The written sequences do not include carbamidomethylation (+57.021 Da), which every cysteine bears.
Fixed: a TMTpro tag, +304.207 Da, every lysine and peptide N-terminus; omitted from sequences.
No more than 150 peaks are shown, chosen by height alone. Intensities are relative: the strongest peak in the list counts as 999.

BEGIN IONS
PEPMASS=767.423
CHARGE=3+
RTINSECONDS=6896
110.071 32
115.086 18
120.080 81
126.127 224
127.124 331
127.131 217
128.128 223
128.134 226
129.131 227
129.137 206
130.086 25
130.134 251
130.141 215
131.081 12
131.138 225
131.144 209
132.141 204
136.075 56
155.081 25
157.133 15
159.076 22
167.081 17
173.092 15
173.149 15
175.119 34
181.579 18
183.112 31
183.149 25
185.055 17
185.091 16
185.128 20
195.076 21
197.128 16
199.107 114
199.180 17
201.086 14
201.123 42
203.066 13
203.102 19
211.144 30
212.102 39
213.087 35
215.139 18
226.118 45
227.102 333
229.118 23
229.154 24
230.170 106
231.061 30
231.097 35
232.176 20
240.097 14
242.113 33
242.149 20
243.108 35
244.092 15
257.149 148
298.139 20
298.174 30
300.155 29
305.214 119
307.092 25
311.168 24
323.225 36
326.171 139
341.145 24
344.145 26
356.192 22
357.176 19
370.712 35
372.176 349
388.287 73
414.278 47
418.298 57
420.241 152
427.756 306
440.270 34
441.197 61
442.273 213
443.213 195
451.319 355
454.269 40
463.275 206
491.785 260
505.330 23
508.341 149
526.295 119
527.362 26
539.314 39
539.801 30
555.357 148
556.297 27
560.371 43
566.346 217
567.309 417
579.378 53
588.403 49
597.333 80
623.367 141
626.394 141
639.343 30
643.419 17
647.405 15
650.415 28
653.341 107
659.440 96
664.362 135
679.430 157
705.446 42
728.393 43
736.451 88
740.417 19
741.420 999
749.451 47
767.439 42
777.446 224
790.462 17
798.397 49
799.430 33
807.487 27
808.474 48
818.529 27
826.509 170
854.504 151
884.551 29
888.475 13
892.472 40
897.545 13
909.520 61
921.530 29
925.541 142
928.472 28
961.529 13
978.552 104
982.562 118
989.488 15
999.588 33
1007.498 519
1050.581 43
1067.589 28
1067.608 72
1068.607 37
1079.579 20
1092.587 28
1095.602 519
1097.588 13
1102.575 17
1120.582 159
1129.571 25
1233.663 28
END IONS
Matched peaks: 451.319 y1 +K | 566.346 y2 +D | 679.430 y3 +L | 808.474 y4 +E | 909.520 y5 +T | 1067.589 y7 +SA | 420.241 b1 +D | 567.309 b2 +F | 664.362 b3 +P | 777.446 b4 +L | 892.472 b5 +N[+0.9840] | 1007.498 b6 +D | 1120.582 b7 +L | 1233.663 b8 +L | 790.462 y4-H2O | 989.488 b6-H2O | 1102.575 b7-H2O | 539.314 a2 | 749.451 a4 | 1092.587 a7 | 326.171 internal PLN[+0.9840] | 344.145 internal LN[+0.9840]D | 441.197 internal PLN[+0.9840]D | 120.080 imm F | 305.214 tag ion | 126.127 reporter | 127.124 reporter | 127.131 reporter | 128.128 reporter | 128.134 reporter | 129.131 reporter | 129.137 reporter | 130.134 reporter | 130.141 reporter | 131.138 reporter | 131.144 reporter | 132.141 reporter
Best match: DFPLN[+0.9840]DLLSATELDK (secure)
Modified residues: deamidation on N5
Calculated mass: 2299.2444 Da
Cleavages seen: 13 of 14
Residues whose order the peaks leave open: S9-A10

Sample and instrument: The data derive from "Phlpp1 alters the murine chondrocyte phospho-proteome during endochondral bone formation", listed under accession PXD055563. The sample is from Mus musculus. The peptides come from proteins digested with trypsin. Spectrometer: Orbitrap Fusion Lumos.